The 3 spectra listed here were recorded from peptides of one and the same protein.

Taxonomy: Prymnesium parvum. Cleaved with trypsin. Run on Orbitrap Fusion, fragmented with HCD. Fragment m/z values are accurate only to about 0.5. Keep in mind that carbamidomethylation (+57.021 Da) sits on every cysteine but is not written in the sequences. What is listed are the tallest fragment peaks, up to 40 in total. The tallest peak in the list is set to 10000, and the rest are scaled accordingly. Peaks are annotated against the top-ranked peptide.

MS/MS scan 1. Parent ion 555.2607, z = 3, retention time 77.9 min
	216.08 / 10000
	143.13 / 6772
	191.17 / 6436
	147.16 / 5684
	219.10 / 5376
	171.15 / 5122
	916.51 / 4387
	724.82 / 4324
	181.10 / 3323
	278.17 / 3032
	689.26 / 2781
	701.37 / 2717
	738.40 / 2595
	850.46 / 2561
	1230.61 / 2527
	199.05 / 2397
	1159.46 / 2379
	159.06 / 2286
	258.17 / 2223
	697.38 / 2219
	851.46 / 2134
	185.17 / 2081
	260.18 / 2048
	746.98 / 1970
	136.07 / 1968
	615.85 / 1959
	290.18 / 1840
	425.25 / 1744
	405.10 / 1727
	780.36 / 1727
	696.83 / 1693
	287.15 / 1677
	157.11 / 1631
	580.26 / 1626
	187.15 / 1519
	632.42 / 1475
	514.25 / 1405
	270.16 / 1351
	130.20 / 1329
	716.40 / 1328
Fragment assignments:
147.16 → y1 +K
278.17 → y2 +M
425.25 → y3 +F
701.37 → y5 +FE
916.51 → y7 +SK
1159.46 → y9 +DQ
580.26 → y9 2+
1230.61 → y10 +A
615.85 → y10 2+
689.26 → y11 2+ +F
724.82 → y12 2+ +A
216.08 → b2 +SQ
287.15 → b3 +A
130.20 → y1-NH3
260.18 → y2-H2O
199.05 → b2-NH3
270.16 → b3-NH3
514.25 → y8-NH3 2+ or y8-H2O 2+
780.36 → y13-NH3 2+ or y13-H2O 2+
Peptide: SQAFADQSKFEFMK
Probability correct: 99%
Alternative assignments: none in contention

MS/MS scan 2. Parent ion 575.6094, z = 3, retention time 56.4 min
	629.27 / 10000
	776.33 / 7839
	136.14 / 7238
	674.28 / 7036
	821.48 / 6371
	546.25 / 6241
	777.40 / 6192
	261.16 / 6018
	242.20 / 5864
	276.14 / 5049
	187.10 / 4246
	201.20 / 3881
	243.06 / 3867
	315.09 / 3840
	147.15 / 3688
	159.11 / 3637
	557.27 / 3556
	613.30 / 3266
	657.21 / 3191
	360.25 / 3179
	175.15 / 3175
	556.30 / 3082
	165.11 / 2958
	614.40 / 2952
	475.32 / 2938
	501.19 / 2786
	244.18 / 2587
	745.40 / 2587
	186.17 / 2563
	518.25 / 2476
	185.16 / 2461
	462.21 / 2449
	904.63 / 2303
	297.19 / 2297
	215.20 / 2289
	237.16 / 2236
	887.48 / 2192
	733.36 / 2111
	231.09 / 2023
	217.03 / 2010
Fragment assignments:
147.15 → y1 +K
261.16 → y2 +N
360.25 → y3 +V
546.25 → y5 +AD
674.28 → y6 +Q
821.48 → y7 +F
613.30 → y10 2+ +QFQ
186.17 → b2 +KG
187.10 → b4 2+ +EG
501.19 → b5 +E
629.27 → b6 +Q
776.33 → b7 +F
297.19 → b3-H2O
315.09 → b3 or b6 2+
475.32 → y4 or y8 2+
Peptide: KGEGEQFQFQADVNK
Probability correct: 99%
Alternative assignments: none in contention

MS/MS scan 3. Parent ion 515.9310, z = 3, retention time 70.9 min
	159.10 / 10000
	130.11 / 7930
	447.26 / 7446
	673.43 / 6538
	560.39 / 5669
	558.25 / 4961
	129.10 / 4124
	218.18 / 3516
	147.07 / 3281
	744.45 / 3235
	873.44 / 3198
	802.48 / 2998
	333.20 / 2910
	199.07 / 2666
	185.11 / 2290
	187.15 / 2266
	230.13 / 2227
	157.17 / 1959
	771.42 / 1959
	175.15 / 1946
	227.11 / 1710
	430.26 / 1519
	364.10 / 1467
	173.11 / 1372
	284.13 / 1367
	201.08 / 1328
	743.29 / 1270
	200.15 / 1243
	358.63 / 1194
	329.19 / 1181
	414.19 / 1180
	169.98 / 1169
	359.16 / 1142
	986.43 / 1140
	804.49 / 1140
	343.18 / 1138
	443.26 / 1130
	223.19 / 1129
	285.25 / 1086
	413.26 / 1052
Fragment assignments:
147.07 → y1 +K
218.18 → y2 +A
333.20 → y3 +D
447.26 → y4 +N
560.39 → y5 +I
673.43 → y6 +L
802.48 → y7 +E
230.13 → b2 +KT
329.19 → b3 +V
443.26 → b4 +N
558.25 → b5 +D
744.45 → b6 +W
873.44 → b7 +E
986.43 → b8 +L
129.10 → y1-H2O
130.11 → y1-NH3
201.08 → y2-NH3
430.26 → y4-NH3
159.10 → imm(W)
Peptide: KTVNDWELINDAK
Probability correct: 99%
Alternative assignments: none in contention

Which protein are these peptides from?
Histidine kinase/HSP90-like ATPase domain-containing protein (AB1Y20_016656, A0AB34ICA3).

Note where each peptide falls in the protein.
KGEGEQFQFQADVNK (45-59), KTVNDWELINDAK (305-317), SQAFADQSKFEFMK (671-684).

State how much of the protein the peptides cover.
The protein has 789 residues and they cover 42 of them (5%).